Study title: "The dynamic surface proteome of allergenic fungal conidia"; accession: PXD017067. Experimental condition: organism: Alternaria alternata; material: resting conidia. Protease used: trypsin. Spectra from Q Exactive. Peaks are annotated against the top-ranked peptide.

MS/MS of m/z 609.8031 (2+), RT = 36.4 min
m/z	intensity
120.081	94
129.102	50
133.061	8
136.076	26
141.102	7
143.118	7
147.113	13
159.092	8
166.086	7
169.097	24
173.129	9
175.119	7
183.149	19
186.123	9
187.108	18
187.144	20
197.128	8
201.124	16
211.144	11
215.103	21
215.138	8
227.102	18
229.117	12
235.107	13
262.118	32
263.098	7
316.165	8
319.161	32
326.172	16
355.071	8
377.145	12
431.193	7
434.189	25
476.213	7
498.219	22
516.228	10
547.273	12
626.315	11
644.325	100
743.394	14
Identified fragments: 120.081: imm. F; 129.102: y(1)-H2O; 147.113: y(1); 183.149: int. PL-CO; 187.108: a(2); 197.128: int. VP; 201.124: int. LD-CO; 211.144: int. PL; 215.103: b(2); 229.117: int. LD; 262.118: int. FN; 319.161: y(3); 326.172: int. PLD; 377.145: int. DFN; 434.189: y(4); 476.213: b(4); 498.219: int. PLDGD; 547.273: y(5); 626.315: y(6)-H2O; 644.325: y(6); 743.394: y(7)
Hits:
- VDFNVPLDGDK (prob. 99%)
Modifications: none
Formula: C54H83N13O19
Calculated mass: 1217.5928 Da
Error: -1.0 ppm
Cleavages seen: 7 of 10
Protein match: Phosphoglycerate kinase (AA0117_g309, A0A177DQW9)
Residues: 23-33
Precursor neutral mass: 1217.592 Da